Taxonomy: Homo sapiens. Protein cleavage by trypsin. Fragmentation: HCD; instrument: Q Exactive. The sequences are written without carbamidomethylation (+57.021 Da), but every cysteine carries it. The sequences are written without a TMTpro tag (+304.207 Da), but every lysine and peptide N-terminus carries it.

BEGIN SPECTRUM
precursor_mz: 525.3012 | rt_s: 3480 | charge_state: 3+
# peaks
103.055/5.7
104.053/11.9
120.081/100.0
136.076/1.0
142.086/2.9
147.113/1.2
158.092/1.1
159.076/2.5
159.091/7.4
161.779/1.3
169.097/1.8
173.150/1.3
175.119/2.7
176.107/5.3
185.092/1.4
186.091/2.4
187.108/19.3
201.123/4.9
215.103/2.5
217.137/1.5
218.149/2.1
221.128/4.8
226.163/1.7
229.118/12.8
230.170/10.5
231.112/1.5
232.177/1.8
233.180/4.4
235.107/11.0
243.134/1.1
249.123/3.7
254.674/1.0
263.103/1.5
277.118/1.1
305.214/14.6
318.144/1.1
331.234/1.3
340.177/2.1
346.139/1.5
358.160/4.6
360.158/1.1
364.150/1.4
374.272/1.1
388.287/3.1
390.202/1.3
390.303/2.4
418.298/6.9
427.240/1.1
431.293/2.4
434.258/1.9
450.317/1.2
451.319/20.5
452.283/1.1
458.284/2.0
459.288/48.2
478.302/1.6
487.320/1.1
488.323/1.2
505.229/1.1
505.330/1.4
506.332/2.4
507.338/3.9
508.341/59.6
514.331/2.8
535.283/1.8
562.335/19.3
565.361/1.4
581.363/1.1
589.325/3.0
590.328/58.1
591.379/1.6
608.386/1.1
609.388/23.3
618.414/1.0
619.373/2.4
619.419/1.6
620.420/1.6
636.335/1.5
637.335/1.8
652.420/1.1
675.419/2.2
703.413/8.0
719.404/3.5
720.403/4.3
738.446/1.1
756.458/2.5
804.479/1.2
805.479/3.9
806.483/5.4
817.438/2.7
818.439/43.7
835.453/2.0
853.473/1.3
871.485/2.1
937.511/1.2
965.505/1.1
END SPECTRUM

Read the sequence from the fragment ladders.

Given a precursor m/z of 525.3012 and a charge of 3+, the neutral mass equals 1572.882 Da.

Beginning at water plus a proton (19.018), read the y ions from the C-terminus:
y1 451.319: +432.301 = K(+304.21)
y2 508.341: +57.022 = G
y3 609.388: +101.047 = T
y4 756.458: +147.070 = F
y5 871.485: +115.027 = D
Going from the last y ion to the whole peptide (MH+): 702.40 = a gap (residues unknown)

b series, read from the N-terminus, starting from a proton (1.007):
b2 459.288: +458.281 = a gap that may be G + P, after taking off the terminal +304.21 (this step gives no order)
b3 590.328: +131.040 = M
b4 703.413: +113.085 = L/I
b5 818.439: +115.026 = D
b6 965.505: +147.066 = F
Step from the final b ion to the whole peptide (MH+ - H2O): 590.37 = a gap (residues unknown)

Partial sequence: {458.281}MLDFTGK. L is written for L/I.

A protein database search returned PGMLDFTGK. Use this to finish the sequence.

The gap of 458.281 is [TMTpro]-PG, calculated 458.281.
Peptide mass: 1572.883 Da (calculated).

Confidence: confident
Labelled peaks:
mz,ion
451.319,y1
226.163,y1++
508.341,y2
254.674,y2++
609.388,y3
756.458,y4
871.485,y5
459.288,b2
590.328,b3
703.413,b4
818.439,b5
965.505,b6
591.379,y3-H2O
738.446,y4-H2O
853.473,y5-H2O
427.240,y5-H2O++
374.272,a1
431.293,a2
562.335,a3
675.419,a4
937.511,a6
159.076,int TG
201.123,int LD-CO
221.128,int FT-CO
229.118,int LD
231.112,int FT-H2O
235.107,int DF-CO
249.123,int FT
263.103,int DF
346.139,int DFT-H2O
360.158,int MLD
364.150,int DFT
104.053,immonium M
120.081,immonium F
305.214,cleaved tag